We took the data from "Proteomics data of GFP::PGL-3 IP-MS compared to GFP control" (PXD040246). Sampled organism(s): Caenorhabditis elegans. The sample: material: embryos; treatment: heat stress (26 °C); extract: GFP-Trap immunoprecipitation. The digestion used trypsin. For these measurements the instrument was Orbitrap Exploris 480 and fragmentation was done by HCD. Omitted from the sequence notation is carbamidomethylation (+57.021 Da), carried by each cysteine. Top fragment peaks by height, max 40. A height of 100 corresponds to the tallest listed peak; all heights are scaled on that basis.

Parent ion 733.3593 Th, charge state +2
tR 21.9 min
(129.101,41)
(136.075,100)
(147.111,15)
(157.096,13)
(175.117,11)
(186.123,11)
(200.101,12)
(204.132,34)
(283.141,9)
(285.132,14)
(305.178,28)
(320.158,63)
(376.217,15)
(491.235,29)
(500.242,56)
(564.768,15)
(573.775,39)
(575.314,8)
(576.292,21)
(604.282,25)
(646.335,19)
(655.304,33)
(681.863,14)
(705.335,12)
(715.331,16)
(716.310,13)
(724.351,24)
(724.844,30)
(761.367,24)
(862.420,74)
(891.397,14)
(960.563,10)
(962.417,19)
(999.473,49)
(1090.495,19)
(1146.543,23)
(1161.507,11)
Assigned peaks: 136.075 [immonium Y]; 862.420 [y9]; 320.158 [b3]; 500.242 [y10^2+]; 999.473 [y10]; 129.101 [a2]; 573.775 [y11^2+]; 204.132 [y2]; 655.304 [y12^2+]; 724.844 [p-17^2+]; 491.235 [y10-18^2+]; 305.178 [y3]; 604.282 [b5]; 724.351 [p-18^2+]; 761.367 [y8]; 1146.543 [y11]; 962.417 [b9]; 1090.495 [b10]; 147.111 [y1]; 376.217 [y4]; 564.768 [y11-18^2+]; 285.132 [internal FH]; 891.397 [b8]; 157.096 [b2]; 705.335 [b6]; 200.101 [internal AQ]; 186.123 [y2-18]; 1161.507 [b11]; 575.314 [y6]
First choice: GVYFHTDAAQATGK, very strong
Modified residues: none; Elemental formula: C65H96N18O21; Monoisotopic mass: 1464.6997 Da; Precursor error: +2.9 ppm; Matched intensity: 88%; From protein: cysteine desulfurase (nfs-1, O61741); Residues: 181-194; Species: Caenorhabditis elegans; Observed mass: 1464.704 Da